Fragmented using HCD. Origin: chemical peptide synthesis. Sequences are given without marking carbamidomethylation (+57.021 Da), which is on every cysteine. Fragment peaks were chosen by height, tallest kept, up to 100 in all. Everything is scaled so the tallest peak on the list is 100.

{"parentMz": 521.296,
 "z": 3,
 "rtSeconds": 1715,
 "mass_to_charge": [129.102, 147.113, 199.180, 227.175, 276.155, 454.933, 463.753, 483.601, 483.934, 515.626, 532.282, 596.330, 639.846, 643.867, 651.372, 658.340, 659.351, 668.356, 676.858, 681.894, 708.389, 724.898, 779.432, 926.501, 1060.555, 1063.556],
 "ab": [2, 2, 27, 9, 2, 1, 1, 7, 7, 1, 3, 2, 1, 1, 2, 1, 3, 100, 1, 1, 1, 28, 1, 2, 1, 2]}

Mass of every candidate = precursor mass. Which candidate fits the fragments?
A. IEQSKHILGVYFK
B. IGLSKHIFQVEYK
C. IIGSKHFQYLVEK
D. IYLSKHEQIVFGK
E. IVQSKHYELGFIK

Answer: C

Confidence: 0.99
Peaks accounted for: 147.113 y1 +K | 276.155 y2 +E | 651.372 y5 +YLV | 779.432 y6 +Q | 926.501 y7 +F | 463.753 y7++ | 1063.556 y8 +H | 532.282 y8++ | 596.330 y9++ +K | 639.846 y10++ +S | 668.356 y11++ +G | 724.898 y12++ +I | 483.601 y12+++ | 227.175 b2 +II | 643.867 b11++ | 708.389 b12++ +E | 129.102 y1-H2O | 659.351 y11-H2O++ | 199.180 a2 | 483.934 y12+++ iso1